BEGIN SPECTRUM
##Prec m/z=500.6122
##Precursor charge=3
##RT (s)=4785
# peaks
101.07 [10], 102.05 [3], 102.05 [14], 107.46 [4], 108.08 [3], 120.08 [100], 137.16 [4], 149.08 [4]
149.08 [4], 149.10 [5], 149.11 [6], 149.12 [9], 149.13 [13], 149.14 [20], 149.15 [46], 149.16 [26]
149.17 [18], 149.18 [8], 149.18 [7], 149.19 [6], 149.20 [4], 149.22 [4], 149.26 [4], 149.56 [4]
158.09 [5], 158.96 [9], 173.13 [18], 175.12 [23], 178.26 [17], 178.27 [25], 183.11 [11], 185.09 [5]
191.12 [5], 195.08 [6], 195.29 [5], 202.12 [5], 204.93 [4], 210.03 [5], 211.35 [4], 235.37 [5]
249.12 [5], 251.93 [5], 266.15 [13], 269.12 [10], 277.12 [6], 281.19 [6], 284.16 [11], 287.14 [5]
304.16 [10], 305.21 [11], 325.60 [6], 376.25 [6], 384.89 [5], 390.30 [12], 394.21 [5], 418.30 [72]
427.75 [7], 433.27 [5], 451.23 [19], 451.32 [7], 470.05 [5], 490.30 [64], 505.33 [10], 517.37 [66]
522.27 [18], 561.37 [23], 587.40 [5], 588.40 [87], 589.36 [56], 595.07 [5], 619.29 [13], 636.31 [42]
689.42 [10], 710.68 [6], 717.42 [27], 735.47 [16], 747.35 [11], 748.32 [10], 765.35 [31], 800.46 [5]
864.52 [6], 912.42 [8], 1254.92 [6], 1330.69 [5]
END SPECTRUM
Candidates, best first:
- [+304.2071]-IVAFENAFER, 99%
Modifications: a TMTpro tag on the N-terminus
Elemental formula: C63[13C]7H107N15[15N]2O19
Share of listed intensity explained: 48%
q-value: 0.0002
Source protein: General vesicular transport factor p115 (Uso1, Q9Z1Z0)
Precursor neutral mass: 1498.815 Da
Residues the ladder does not order: none
Ions assigned: 175.12 y1 +R, 304.16 y2 +E, 451.23 y3 +F, 522.27 y4 +A, 636.31 y5 +N, 765.35 y6 +E, 912.42 y7 +F, 418.30 b1 +[+304.2071]-I, 517.37 b2 +V, 588.40 b3 +A, 735.47 b4 +F, 864.52 b5 +E, 158.09 y1-NH3, 287.14 y2-NH3, 619.29 y5-NH3, 747.35 y6-H2O, 748.32 y6-NH3, 390.30 a1, 249.12 int FE-CO, 277.12 int FE, 102.05 Imm-E, 120.08 Imm-F, 305.21 tag ion

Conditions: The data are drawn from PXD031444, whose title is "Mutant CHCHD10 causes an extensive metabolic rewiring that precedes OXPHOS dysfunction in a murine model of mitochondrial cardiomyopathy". Sampled organism(s): Mus musculus. Sample details: material: heart. The protein sample was treated with trypsin for digestion. Precursors were fragmented using HCD; instrument: Orbitrap Fusion Lumos.